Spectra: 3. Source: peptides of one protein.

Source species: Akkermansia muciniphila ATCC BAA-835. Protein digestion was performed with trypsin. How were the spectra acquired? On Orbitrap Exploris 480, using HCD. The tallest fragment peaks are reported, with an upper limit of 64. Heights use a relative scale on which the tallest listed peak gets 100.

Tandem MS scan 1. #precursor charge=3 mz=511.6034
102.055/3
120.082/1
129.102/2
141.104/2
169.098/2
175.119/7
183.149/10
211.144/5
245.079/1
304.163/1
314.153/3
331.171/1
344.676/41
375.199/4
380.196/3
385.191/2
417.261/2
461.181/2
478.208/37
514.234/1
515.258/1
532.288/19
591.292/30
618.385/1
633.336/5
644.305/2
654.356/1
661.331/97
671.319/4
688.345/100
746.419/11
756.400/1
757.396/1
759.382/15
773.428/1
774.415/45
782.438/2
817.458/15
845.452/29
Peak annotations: y1 +R at 175.119, y2 +E at 304.163, y3 +A at 375.199, y4 +C at 478.208, y5 +L at 591.292, y6 +P at 688.345, y6^2 at 344.676, y7 +A at 759.382, y7^2 at 380.196, b3 +RLF at 417.261, b4 +D at 532.288, b5 +E at 661.331, b5^2 at 331.171, b6 +I at 774.415, b7 +A at 845.452, y4-NH3 at 461.181, y6-NH3 at 671.319, b4-NH3 at 515.258, b5-NH3 at 644.305, b6-H2O at 756.400, a5 at 633.336, a6 at 746.419, a7 at 817.458, internal AP-CO at 141.104, internal AP at 169.098, internal PL-CO at 183.149, internal PL at 211.144, internal DE at 245.079, internal PLC at 314.153, internal APLC at 385.191, internal PLCAE at 514.234, imm(E) at 102.055, imm(F) at 120.082
Potential peptides:
* RLFDEIAPLCAER - firm, 99%

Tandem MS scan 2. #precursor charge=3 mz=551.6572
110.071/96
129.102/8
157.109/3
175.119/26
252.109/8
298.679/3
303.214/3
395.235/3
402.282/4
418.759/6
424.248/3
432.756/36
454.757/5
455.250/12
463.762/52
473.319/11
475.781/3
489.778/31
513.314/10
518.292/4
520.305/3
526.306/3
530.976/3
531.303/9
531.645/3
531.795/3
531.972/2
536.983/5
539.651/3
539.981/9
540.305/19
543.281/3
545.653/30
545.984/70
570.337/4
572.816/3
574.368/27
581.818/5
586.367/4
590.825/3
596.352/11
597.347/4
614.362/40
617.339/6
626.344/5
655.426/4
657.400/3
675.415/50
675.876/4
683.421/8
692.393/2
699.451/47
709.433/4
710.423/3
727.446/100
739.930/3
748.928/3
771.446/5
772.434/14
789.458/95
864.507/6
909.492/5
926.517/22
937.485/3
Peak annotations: y1 +R at 175.119, y2 +K at 303.214, y3 +V at 402.282, y4 +A at 473.319, y5 +T at 574.368, y6 +T at 675.415, y7 +N at 789.458, y7^2 at 395.235, y8 +H at 926.517, y8^2 at 463.762, y9^2 +I at 520.305, y13^2 at 692.393, y14^2 +L at 748.928, b5 at 513.314, b6 +T at 614.362, b7 +I at 727.446, b8 +H at 864.507, b8^2 at 432.756, b9^2 +N at 489.778, b10^2 +T at 540.305, b11^2 +T at 590.825, b12^2 +A at 626.344, b13^2 +V at 675.876, b14^2 +K at 739.930, y1-H2O at 157.109, y6-H2O at 657.400, y7-H2O at 771.446, y7-NH3 at 772.434, y8-NH3 at 909.492, y8-H2O^2 at 454.757, y8-NH3^2 at 455.250, b6-H2O at 596.352, b6-H2O^2 at 298.679, b7-H2O at 709.433, b7-NH3 at 710.423, b11-H2O^2 at 581.818, b12-H2O^2 at 617.339, a6 at 586.367, a7 at 699.451, precursor-H2O^3 at 545.653, precursor-NH3^3 at 545.984, internal HN at 252.109, imm(H) at 110.071
Potential peptides:
* RLATATIHNTTAVKR - firm, 99%

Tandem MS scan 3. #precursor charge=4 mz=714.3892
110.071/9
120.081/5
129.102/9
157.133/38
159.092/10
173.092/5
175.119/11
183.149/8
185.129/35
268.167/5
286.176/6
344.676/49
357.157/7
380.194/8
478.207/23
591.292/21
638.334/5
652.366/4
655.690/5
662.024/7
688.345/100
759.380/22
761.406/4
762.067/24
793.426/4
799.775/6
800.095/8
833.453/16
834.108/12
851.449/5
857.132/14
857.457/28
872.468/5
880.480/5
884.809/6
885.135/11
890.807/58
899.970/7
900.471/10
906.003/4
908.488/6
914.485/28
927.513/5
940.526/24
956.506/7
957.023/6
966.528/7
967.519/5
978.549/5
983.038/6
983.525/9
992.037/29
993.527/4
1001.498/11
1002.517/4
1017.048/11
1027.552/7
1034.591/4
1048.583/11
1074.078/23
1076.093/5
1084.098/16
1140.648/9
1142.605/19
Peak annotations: y1 +R at 175.119, y4 +CAE at 478.207, y5 +L at 591.292, y6 +P at 688.345, y6^2 at 344.676, y7 +A at 759.380, y7^2 at 380.194, y8 +I at 872.468, y15^2 at 880.480, y17^2 +TA at 966.528, y18^2 +T at 1017.048, y19^2 +N at 1074.078, y20^2 +H at 1142.605, y20^3 at 762.067, y22^3 +TI at 833.453, y23^3 +A at 857.132, y24^3 +T at 890.807, y25^3 +A at 914.485, b2 +LA at 185.129, b3 +T at 286.176, b17^2 at 927.513, b18^2 +E at 992.037, b19^2 +I at 1048.583, b20^2 +A at 1084.098, b3-H2O at 268.167, b18-H2O^2 at 983.038, b18-NH3^2 at 983.525, a2 at 157.133, internal AT at 173.092, imm(H) at 110.071, imm(F) at 120.081
Potential peptides:
* LATATIHNTTAVKRLFDEIAPLCAER - firm, 99%

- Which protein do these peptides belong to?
  Large ribosomal subunit protein bL17 (rplQ, B2UL54).

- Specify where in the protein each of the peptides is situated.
  RLATATIHNTTAVKR (64-78), LATATIHNTTAVKRLFDEIAPLCAER (65-90), RLFDEIAPLCAER (78-90).

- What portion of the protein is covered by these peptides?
  27 of the 136 residues, or 20%.